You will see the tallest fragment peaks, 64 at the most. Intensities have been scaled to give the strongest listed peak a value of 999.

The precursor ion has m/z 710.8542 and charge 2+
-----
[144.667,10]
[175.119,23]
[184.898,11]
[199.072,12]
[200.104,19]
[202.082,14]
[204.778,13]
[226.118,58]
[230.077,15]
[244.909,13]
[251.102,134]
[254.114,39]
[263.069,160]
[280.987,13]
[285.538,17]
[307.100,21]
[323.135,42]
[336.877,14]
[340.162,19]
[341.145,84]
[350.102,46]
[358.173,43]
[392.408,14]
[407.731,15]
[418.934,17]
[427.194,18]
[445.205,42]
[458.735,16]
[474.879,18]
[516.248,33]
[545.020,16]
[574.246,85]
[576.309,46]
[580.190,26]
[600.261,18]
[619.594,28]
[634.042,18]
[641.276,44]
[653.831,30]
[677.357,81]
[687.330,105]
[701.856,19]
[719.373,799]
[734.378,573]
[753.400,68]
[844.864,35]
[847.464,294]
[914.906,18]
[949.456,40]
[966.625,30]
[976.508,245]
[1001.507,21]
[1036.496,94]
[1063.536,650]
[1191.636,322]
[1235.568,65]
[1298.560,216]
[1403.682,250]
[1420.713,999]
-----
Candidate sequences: {"NDKSEIGTSSLNR": "almost certain, 99%"}
Modified residues: none | Chemical formula: C56H97N19O24 | Monoisotopic mass: 1419.6954 Da | Precursor error: -1.1 ppm | Protein: Terminal uridylyltransferase 4 (Tut4, B2RX14) | Protein positions: 38-50 | Species: Mus musculus | Observed mass: 1419.694 Da | Order not shown by the fragments: S9-N12
Assigned peaks: 175.119 [y1], 202.082 [a2], 230.077 [b2], 340.162 [b3-H2O], 341.145 [b3-NH3], 358.173 [b3], 427.194 [b4-H2O], 445.205 [b4], 574.246 [b5], 576.309 [y5], 653.831 [y12^2], 677.357 [y6], 687.330 [b6], 701.856 [parent-H2O^2], 734.378 [y7], 847.464 [y8], 976.508 [y9], 1063.536 [y10], 1191.636 [y11]

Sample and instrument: Sample source (organism): Mus musculus. The digestion used trypsin. The spectra were recorded on Q Exactive HF. The software merged each recognised isotope cluster into one peak at charge 1.